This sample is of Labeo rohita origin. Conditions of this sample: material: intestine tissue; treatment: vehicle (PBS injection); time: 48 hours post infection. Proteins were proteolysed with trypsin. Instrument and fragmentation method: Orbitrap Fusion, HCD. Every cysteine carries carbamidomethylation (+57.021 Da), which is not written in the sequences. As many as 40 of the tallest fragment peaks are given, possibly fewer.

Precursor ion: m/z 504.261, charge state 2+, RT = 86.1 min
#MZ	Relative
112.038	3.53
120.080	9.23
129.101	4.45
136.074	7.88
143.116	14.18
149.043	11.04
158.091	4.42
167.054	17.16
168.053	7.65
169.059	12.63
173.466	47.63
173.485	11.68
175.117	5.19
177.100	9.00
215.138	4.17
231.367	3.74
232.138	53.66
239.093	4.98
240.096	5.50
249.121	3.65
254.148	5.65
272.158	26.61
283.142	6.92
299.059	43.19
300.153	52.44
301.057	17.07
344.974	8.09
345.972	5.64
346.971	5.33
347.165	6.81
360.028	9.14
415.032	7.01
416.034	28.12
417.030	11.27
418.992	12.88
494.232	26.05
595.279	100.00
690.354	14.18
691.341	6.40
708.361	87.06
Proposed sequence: (+42.01)-SGLLTFDGR
Estimated confidence: 99%
Alternatives: none
Formula: C44H70N12O15; Protein: Peroxisomal multifunctional enzyme type 2 (ROHU_019218, A0A498NEL9); Protein's organism: Labeo rohita; Neutral mass: 1006.507 Da; Order not shown by the fragments: S1-L3
Fragment ions:
imm(F)	120.08
y1-17	158.09
b2-18	169.06
y1	175.12
int. LT	215.14
y2	232.14
int. TF	249.12
a3	272.16
b3	300.15
y3	347.17
y4	494.23
y5	595.28
y6-18	690.35
y6-17	691.34
y6	708.36